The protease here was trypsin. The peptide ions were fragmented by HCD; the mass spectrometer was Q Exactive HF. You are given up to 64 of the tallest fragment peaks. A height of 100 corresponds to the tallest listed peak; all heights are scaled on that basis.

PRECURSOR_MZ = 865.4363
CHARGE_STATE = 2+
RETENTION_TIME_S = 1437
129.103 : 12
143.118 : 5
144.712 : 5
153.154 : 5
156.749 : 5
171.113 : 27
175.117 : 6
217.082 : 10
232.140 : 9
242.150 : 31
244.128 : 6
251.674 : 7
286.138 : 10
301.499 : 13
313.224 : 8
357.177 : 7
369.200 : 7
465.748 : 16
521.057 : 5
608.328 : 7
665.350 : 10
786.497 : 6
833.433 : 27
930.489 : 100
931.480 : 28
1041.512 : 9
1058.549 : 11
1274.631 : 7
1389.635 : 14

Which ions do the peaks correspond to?
y_1 +R at 175.117; y_2 +G at 232.140; y_3 +H at 369.200; y_6 +PAA at 608.328; y_7 +G at 665.350; y_9 +PA at 833.433; y_10 +P at 930.489; y_10(2+) at 465.748; y_11 +Q at 1058.549; y_13 +TD at 1274.631; y_14 +D at 1389.635; b_2 +VA at 171.113; b_3 +A at 242.150; y_11-NH3 at 1041.512; a_2 at 143.118; int. DT at 217.082; int. AVD at 286.138; int. AAVD at 357.177

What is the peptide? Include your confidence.
VAAVDTDQPPAGPAAHGR
Confidence in the match: confident

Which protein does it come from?
Molybdopterin-dependent oxidoreductase (OGH68_13400, A0ABY6IHM3), residues 513 to 530.

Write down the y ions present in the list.
y1, y2, y3, y6, y7, y9, y10, y11, y13 and y14.

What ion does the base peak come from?
Ion: y_10. m/z: 930.489. Corresponds to the last 10 residues (PPAGPAAHGR), charge 1+.